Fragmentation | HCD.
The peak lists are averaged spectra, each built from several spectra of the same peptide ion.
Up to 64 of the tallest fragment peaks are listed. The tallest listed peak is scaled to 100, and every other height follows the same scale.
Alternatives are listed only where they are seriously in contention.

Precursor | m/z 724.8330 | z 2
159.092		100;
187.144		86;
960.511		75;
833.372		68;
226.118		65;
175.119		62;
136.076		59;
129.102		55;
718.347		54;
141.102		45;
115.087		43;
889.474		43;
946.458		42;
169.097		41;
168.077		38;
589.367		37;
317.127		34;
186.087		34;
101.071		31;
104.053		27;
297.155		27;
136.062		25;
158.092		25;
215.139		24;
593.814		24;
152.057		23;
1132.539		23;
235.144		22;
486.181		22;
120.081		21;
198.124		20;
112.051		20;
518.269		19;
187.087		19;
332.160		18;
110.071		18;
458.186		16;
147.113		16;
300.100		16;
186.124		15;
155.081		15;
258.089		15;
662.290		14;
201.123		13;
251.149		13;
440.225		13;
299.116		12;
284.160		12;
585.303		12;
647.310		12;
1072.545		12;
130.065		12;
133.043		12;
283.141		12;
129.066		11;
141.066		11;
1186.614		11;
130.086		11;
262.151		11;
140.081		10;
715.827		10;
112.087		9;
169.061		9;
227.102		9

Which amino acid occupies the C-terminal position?
Arginine, written R.

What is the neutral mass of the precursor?
1447.651 Da, where the mass equals 2 times (m/z − 1.00728).

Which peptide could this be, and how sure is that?
QGMWLN[+0.9840]AEQQSR
Probability correct: 99%

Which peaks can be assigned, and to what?
- a1, 101.071
- imm. M, 104.053
- imm. R-NH3, 112.087
- a2, 158.092
- imm. W, 159.092
- b2-H2O, 168.077
- b2-NH3, 169.061
- y1, 175.119
- b2, 186.087
- y2, 262.151
- b3-H2O, 299.116
- b3-NH3, 300.100
- b3, 317.127
- b4-NH3, 486.181
- y4, 518.269
- y5, 647.310
- p-H2O++, 715.827
- y6, 718.347
- y7, 833.372
- y8, 946.458
- y9, 1132.539